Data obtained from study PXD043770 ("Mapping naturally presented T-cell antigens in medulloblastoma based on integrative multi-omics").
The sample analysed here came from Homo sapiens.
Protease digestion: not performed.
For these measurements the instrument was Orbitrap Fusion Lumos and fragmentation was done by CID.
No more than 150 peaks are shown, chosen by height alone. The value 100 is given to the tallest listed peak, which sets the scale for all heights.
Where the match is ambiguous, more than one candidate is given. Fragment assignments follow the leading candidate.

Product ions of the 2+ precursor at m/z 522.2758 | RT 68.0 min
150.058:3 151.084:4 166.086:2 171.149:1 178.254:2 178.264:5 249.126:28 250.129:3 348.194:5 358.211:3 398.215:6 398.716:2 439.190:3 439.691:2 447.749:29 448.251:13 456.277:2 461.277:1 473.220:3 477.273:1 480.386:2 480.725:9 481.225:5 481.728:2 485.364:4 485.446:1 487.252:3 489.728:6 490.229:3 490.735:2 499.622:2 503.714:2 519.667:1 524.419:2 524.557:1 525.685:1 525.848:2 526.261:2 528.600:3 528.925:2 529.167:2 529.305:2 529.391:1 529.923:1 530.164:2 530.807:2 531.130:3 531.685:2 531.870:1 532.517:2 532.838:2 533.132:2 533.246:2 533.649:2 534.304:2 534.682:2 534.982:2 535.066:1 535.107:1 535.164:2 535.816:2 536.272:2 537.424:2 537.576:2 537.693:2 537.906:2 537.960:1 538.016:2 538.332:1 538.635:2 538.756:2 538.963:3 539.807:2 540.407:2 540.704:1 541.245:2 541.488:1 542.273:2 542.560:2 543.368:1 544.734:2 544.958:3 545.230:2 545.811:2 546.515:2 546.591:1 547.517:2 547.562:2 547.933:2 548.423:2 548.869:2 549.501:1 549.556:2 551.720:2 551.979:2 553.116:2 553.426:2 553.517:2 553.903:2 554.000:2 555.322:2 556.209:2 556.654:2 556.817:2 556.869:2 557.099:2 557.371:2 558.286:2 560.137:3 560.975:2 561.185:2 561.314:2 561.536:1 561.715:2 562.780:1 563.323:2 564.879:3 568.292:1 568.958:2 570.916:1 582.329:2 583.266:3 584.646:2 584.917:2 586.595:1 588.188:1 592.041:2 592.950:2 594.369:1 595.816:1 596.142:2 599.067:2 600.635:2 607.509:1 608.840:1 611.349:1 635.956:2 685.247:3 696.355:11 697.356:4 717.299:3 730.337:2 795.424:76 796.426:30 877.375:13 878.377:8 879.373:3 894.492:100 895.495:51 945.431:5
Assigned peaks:
mz,ion
150.06,y1+ +M
249.13,y2+ +V
348.19,y3+ +V
461.28,y4+ +I
583.27,b5+
696.36,b6+ +I
795.42,b7+ +V
894.49,b8+ +V
250.13,y2+ 13C
697.36,b6+ 13C
796.43,b7+ 13C
895.50,b8+ 13C
Sequence: IPDEQIVVM
Estimated probability: 99%
PTMs: none
Error: +0.2 ppm
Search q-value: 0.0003
Protein: Legumain (LGMN, Q99538)
Position in protein: 61-69
Species: Homo sapiens
Observed mass: 1042.537 Da
Residues the ladder does not order: I1-Q5
Looks chimeric with: FPIEAGDM[Oxidation]F, 2+, precursor 521.73. Ions: y1+ 166.09, b3+ 358.21, b4+ 487.25, y5+ 556.21, y6+ 685.25, b7+ 730.34, b8+ 877.38